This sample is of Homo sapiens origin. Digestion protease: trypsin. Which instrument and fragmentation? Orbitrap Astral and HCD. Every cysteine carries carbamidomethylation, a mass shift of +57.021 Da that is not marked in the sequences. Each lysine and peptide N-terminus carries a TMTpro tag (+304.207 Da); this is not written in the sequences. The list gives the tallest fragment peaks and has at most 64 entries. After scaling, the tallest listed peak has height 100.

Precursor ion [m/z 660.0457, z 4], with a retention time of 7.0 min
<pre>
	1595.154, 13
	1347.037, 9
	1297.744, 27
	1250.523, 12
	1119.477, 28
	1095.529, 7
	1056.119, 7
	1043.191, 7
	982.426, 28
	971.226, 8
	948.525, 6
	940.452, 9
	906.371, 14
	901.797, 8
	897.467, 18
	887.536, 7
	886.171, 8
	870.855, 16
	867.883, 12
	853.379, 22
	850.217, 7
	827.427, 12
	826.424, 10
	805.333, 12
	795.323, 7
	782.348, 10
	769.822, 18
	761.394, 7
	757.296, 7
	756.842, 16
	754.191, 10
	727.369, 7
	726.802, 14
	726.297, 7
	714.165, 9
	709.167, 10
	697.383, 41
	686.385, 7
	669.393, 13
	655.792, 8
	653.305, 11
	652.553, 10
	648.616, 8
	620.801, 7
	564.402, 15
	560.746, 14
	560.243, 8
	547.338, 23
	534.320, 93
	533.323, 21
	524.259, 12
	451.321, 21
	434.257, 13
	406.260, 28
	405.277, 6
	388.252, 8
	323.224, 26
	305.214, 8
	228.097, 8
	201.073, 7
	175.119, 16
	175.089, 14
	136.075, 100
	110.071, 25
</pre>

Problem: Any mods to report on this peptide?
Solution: No, none to report.

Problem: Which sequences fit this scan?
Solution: TQYEAMASSNMHEAEEWYR (confidence 0.99)

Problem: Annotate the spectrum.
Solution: 175.119 [y1], 524.259 [y3], 653.305 [y4], 782.348 [y5], 853.379 [y6], 982.426 [y7], 1119.477 [y8], 560.243 [y8(2+)], 1250.523 [y9], 726.297 [y11(2+)], 769.822 [y12(2+)], 805.333 [y13(2+)], 870.855 [y14(2+)], 906.371 [y15(2+)], 406.260 [b1], 534.320 [b2], 697.383 [b3], 826.424 [b4], 897.467 [b5], 669.393 [a3], 655.792 [p-NH3(4+)], 110.071 [imm. H], 136.075 [imm. Y], 305.214 [cleaved tag]

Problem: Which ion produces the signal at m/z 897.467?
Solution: m/z 897.467 is due to b5, that is, the first 5 residues (TQYEA), charge 1+.

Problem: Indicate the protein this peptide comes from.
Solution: Glial fibrillary acidic protein (GFAP, P14136), residues 240 to 258.

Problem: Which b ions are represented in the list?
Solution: b1, b2, b3, b4 and b5.